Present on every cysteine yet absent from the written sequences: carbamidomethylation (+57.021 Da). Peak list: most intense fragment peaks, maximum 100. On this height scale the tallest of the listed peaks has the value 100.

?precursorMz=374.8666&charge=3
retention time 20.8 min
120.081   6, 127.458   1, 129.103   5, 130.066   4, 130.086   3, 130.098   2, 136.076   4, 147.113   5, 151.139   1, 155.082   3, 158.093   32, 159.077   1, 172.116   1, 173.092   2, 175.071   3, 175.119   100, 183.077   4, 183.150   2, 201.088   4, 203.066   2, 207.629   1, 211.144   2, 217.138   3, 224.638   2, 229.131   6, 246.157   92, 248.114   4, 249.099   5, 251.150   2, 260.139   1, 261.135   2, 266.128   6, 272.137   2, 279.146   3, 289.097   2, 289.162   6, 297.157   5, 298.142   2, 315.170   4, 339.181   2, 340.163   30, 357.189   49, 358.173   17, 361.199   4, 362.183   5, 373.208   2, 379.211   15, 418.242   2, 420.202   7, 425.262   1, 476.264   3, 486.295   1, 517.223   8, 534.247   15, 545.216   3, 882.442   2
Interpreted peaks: 175.119 y1 +R, 289.162 y2 +N, 420.202 y3 +M, 534.247 y4 +N, 266.128 b2 +QH, 379.211 b3 +L, 476.264 b4 +P, 158.093 y1-NH3, 272.137 y2-NH3, 517.223 y4-NH3, 248.114 b2-H2O, 249.099 b2-NH3, 361.199 b3-H2O, 362.183 b3-NH3, 183.150 internal-LP-CO, 211.144 internal-LP, 251.150 internal-HL
Best match: QHLPINMNR, almost certain, 99%
Mods: none
Molecular formula: C47H79N17O13S
Monoisotopic mass: 1121.5764 Da
Explained intensity: 43%
Bond coverage: 7 of 8
Order taken from the database: Q1-H2

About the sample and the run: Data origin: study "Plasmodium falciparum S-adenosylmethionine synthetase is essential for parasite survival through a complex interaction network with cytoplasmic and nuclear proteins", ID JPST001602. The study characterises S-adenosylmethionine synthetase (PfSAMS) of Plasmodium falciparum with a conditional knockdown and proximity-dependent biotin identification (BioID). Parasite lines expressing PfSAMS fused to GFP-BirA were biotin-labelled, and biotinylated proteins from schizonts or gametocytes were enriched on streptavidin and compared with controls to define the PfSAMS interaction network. Conditions of this sample: organism: Plasmodium falciparum; strain: NF54; extract: streptavidin pull-down of biotinylated proteins; method: nanoLC-MS/MS Orbitrap Exploris 480 DDA positive mode. The digest was prepared with trypsin. Note that fragmentation was by HCD.